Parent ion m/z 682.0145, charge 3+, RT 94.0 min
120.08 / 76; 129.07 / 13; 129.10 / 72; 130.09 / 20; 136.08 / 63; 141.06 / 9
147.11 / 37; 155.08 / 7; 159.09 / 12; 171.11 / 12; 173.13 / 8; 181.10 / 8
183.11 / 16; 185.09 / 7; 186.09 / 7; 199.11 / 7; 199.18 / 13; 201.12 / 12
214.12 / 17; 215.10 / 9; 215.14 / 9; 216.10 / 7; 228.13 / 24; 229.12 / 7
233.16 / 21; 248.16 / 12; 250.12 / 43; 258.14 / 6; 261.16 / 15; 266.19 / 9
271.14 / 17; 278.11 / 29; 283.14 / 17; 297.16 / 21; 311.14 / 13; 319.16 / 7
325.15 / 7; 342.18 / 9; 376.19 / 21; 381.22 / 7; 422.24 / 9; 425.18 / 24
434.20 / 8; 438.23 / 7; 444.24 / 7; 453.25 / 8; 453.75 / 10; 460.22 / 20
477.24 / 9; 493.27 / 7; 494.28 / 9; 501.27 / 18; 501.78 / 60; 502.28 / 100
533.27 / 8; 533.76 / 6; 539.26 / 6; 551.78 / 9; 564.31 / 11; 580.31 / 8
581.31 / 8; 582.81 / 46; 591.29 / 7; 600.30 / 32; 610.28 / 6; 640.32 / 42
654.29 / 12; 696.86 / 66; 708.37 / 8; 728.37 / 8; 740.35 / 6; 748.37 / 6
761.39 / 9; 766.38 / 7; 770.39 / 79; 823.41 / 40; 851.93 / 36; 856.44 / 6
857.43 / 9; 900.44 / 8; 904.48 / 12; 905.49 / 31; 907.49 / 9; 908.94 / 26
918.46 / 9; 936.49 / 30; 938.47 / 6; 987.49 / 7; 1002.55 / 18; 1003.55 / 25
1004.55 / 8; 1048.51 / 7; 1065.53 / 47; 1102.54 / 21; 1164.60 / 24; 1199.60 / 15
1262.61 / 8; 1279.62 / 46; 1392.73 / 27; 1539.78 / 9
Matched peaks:
147.11	y1
248.16	y2
610.28	y5
766.38	y6
823.41	y7
936.49	y8
1065.53	y9
533.27	y9 2+
1164.60	y10
582.81	y10 2+
1279.62	y11
640.32	y11 2+
1392.73	y12
696.86	y12 2+
1539.78	y13
770.39	y13 2+
851.93	y14 2+
908.94	y15 2+
129.07	b2
228.13	b3
342.18	b4
129.10	y1-H2O
130.09	y1-NH3
1048.51	y9-NH3
1262.61	y11-NH3
761.39	y13-H2O 2+
900.44	y15-NH3 2+
325.15	b4-NH3
748.37	b7-NH3
171.11	int. LG
201.12	int. LD-CO
214.12	int. VN
215.10	int. DV
229.12	int. LD
233.16	int. FL-CO
250.12	int. NY-CO
261.16	int. FL
271.14	int. GVN
278.11	int. NY
283.14	int. YF-CO
311.14	int. YF
376.19	int. FLD
425.18	int. NYF
434.20	int. GVNY
120.08	Imm-F
136.08	Imm-Y
Suggested sequence: AGVNYFLDVELGRTTC[+57.0215]TK
Match probability: 0.99
Chemical formula: C89H142N24O29S
Calculated mass: 2043.0095 Da
Mass error: +5.9 ppm
Explained intensity: 62%
Bond coverage: 14 of 17
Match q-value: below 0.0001
Precursor neutral mass: 2043.022 Da
Peptide ends: one end was not made by the enzyme

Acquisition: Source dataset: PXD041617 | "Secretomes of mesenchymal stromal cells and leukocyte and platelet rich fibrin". organism=Homo sapiens. Conditions of this sample: material: L-PRF conditioned medium; extract: conditioned medium, 3 kDa ultrafiltration. Enzyme used for proteolysis: trypsin. Fragmentation by HCD; spectra measured on LTQ Orbitrap Elite.